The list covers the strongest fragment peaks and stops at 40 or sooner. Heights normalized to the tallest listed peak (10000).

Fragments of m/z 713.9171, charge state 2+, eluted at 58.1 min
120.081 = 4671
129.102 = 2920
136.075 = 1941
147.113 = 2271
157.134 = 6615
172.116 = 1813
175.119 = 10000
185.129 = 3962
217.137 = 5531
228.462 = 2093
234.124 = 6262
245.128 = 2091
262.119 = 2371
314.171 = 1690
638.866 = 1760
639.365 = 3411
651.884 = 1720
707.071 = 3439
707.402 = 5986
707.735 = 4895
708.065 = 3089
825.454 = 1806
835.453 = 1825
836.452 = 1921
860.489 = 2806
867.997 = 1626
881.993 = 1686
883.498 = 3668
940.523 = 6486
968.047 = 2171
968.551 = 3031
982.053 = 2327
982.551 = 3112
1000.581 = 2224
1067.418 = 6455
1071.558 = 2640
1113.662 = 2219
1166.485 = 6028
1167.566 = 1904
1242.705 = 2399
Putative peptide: ALELENDRLLLK (good, 90%)
Mods: none | Elemental formula: C63H111N17O20 | Error: +0.4 ppm | Intensity explained: 18% | Bonds covered: 4 of 11 | Protein match: Lamin-B2 (LMNB2, Q03252) | Taxon: Homo sapiens | Observed mass: 1425.820 Da
Fragment matches:
147.113  y1
1000.581  y8
1113.662  y9
1242.705  y10
185.129  b2
314.171  b3
129.102  y1-18
157.134  a2

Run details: This one is from Homo sapiens. Sample details: strain: HEK-293T; material: nuclear extract; extract: mNeonGreen-Trap immunoprecipitation. The proteins were cleaved with trypsin. Fragmentation by HCD; spectra measured on Orbitrap Exploris 480.